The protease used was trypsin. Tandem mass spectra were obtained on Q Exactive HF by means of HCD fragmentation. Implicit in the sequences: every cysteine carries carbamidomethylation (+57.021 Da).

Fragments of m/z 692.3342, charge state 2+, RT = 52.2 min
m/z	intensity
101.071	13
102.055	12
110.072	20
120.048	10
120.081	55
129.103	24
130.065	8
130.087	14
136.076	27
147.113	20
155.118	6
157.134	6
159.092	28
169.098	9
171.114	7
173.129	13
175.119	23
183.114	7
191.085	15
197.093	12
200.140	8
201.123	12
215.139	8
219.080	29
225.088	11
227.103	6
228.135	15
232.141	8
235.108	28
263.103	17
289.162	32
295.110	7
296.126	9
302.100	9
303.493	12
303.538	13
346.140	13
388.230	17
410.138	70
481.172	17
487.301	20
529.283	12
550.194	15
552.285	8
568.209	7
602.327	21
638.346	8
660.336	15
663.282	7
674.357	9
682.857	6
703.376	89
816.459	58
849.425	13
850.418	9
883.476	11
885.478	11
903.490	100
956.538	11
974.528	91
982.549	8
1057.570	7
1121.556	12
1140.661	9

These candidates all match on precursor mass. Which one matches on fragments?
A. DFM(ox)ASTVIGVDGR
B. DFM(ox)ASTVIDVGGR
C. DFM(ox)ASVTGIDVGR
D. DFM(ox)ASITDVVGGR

Selected: D, DFM(ox)ASITDVVGGR.

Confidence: 0.99
Assignments: y1+ (175.12), y2+ (232.14), y3+ (289.16), y4+ (388.23), y5+ (487.30), y6+ (602.33), y7+ (703.38), y8+ (816.46), y9+ (903.49), y10+ (974.53), y11+ (1121.56), b2+ (263.10), b3+ (410.14), b4+ (481.17), b5+ (568.21), y9-H2O+ (885.48), y11-CH4SO+ (1057.57), y11-H2O++ (552.29), b3-CH4SO+ (346.14), b5-H2O+ (550.19), b6-H2O+ (663.28), a2+ (235.11), precursor-CH4SO++ (660.34), internal SI-CO (173.13), internal SI-H2O (183.11), internal M(ox)A-CO (191.09), internal SI (201.12), internal IT (215.14), internal M(ox)A (219.08), internal FM(ox) (295.11), immonium F (120.08)